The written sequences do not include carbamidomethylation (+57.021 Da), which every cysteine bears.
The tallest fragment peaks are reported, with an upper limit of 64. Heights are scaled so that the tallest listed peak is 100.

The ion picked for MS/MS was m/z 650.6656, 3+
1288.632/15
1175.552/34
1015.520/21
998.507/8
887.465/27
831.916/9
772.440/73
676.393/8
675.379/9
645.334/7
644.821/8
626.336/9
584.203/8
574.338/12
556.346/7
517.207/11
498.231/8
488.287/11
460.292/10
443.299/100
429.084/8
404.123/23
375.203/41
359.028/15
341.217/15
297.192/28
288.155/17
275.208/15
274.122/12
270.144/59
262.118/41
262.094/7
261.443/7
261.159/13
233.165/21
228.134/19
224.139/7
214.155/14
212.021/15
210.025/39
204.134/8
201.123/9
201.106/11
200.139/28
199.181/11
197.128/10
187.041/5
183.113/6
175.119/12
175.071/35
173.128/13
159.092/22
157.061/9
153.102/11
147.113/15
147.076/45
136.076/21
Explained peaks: {"a2": 147.076, "y1": 147.113, "b2-H2O": 157.061, "SL-CO internal": 173.128, "b2": 175.071, "SL-H2O internal": 183.113, "AK internal": 200.139, "SL internal": 201.123, "NL internal": 228.134, "LF-CO internal": 233.165, "LF internal": 261.159, "FN internal": 262.118, "b3-H2O": 270.144, "LC internal": 274.122, "y2": 275.208, "b3": 288.155, "PAK internal": 297.192, "NLL internal": 341.217, "LFN internal": 375.203, "CQD internal": 404.123, "y4": 443.299, "LFNL internal": 488.287, "LCQD internal": 517.207, "y5": 574.338, "PTMPAK internal": 626.336, "y11++": 644.821, "y6": 675.379, "y7": 772.440, "y14++": 831.916, "y8": 887.465, "y9-NH3": 998.507, "y9": 1015.520, "y10": 1175.552, "y11": 1288.632}
Proposed sequence: SSLFNLLCQDPTMPAKK (99%)
Modifications: only the fixed ones
Monoisotopic mass: 1948.9751 Da
Explained intensity: 75%
Species: Leishmania tarentolae

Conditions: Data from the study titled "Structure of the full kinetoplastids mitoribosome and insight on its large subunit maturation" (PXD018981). Species listed for the study: Leishmania tarentolae and Trypanosoma cruzi cruzi. Cleaved with trypsin. MS/MS on Q Exactive, fragmentation by HCD.